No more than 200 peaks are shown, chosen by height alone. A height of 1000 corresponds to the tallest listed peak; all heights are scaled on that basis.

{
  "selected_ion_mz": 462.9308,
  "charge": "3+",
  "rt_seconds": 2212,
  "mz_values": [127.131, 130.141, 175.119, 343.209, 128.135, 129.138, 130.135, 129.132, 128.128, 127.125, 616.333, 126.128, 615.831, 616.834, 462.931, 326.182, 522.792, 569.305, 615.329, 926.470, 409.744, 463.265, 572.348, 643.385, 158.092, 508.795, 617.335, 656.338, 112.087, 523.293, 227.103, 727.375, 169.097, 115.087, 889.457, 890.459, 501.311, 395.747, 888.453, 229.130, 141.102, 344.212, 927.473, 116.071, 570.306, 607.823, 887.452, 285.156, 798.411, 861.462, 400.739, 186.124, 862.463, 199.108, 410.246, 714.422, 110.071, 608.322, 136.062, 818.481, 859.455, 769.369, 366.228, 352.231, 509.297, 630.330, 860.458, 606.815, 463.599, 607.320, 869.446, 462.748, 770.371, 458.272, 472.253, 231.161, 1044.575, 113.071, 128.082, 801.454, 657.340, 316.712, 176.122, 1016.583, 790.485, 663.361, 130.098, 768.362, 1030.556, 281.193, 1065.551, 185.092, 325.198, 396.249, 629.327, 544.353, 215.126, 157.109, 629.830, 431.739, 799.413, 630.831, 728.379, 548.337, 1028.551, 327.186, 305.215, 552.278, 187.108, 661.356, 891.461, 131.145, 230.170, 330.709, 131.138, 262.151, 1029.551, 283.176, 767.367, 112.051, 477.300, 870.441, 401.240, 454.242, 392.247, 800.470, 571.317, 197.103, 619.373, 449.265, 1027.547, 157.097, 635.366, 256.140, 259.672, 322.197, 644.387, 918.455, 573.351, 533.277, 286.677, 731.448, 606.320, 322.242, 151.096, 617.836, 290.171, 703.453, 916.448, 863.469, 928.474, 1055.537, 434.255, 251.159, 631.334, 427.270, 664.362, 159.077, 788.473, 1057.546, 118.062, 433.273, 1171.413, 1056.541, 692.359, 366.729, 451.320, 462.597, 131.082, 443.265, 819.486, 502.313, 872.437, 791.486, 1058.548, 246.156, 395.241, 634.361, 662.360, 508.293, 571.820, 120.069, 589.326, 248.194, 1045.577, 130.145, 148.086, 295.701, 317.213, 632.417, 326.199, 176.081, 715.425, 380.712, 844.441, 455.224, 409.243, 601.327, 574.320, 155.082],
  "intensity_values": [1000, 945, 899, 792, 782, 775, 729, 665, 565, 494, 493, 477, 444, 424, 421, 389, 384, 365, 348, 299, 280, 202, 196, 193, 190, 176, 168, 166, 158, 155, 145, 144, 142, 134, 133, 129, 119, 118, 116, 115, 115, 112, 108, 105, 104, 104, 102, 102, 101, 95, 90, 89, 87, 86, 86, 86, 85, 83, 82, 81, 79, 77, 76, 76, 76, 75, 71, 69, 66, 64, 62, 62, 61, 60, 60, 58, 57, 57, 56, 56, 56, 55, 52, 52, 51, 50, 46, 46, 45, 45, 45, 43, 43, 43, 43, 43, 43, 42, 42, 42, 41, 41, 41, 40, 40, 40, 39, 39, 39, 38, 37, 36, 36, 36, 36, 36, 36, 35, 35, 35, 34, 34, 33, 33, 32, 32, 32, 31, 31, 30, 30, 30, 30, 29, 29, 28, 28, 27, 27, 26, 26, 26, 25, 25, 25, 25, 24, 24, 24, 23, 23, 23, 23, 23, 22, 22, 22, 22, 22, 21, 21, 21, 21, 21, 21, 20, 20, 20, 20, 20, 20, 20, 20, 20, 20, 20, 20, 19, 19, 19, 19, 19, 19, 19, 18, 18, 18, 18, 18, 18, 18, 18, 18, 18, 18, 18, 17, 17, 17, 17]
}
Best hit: [TMTpro]-RGAAASPEPAR, 99%
Precursor error: +0.4 ppm | Cleavages seen: 10 of 10 | Source protein: Matrix-remodeling-associated protein 7 (MXRA7, P84157) | Measured neutral mass: 1385.771 Da
Interpreted peaks: 112.087 (immonium R-NH3), 126.128 (reporter ion), 127.125 (reporter ion), 127.131 (reporter ion), 128.128 (reporter ion), 128.135 (reporter ion), 129.132 (reporter ion), 129.138 (reporter ion), 130.135 (reporter ion), 130.141 (reporter ion), 130.145 (reporter ion), 131.082 (int AS-CO), 131.138 (reporter ion), 131.145 (reporter ion), 141.102 (int PA-CO), 157.097 (int SP-CO), 157.109 (y_1-H2O), 158.092 (y_1-NH3), 159.077 (int AS), 169.097 (int PA), 175.119 (y_1), 176.122 (y_1+i), 185.092 (int SP), 199.108 (int PE-CO), 227.103 (int PE), 229.130 (y_2-NH3), 231.161 (b_1^2), 246.156 (y_2), 251.159 (b_2-NH3^2), 259.672 (b_2^2), 285.156 (y_5^2), 286.677 (b_3-NH3^2), 305.215 (cleaved tag), 322.197 (b_4-NH3^2), 325.198 (y_3-H2O), 326.182 (y_3-NH3), 326.199 (y_3-H2O+i), 327.186 (y_3-NH3+i), 330.709 (b_4^2), 343.209 (y_3), 344.212 (y_3+i), 366.228 (b_5^2), 366.729 (b_5^2+i), 400.739 (b_6-H2O^2), 401.240 (b_6-H2O^2+i), 409.744 (b_6^2), 410.246 (b_6^2+i), 449.265 (b_7-H2O^2), 454.242 (y_4-H2O), 455.224 (y_4-NH3), 458.272 (b_7^2), 462.931 (prec^3), 463.265 (prec^3+i), 463.599 (prec^3+2i), 472.253 (y_4), 501.311 (b_2-NH3), 502.313 (b_2-NH3+i), 522.792 (b_8^2), 523.293 (b_8^2+i), 552.278 (y_5-NH3), 569.305 (y_5), 570.306 (y_5+i), 571.317 (b_9^2), 571.820 (b_9^2+i), 572.348 (b_3-NH3), 573.351 (b_3-NH3+i), 643.385 (b_4-NH3), 644.387 (b_4-NH3+i), 656.338 (y_6), 657.340 (y_6+i), 703.453 (a_5), 714.422 (b_5-NH3), 715.425 (b_5-NH3+i), 727.375 (y_7), 728.379 (y_7+i), 731.448 (b_5), 790.485 (a_6), 791.486 (a_6+i), 798.411 (y_8), 799.413 (y_8+i), 800.470 (b_6-H2O), 801.454 (b_6-NH3), 818.481 (b_6), 819.486 (b_6+i), 869.446 (y_9), 926.470 (y_10), 927.473 (y_10+i), 928.474 (y_10+2i), 1016.583 (a_8), 1027.547 (b_8-NH3), 1044.575 (b_8), 1045.577 (b_8+i)

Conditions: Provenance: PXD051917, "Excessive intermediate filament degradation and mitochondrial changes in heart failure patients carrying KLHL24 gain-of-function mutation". The sample originates from Homo sapiens. Protein digestion was performed with trypsin. The peptide ions were fragmented by HCD; the mass spectrometer was Orbitrap Exploris 480.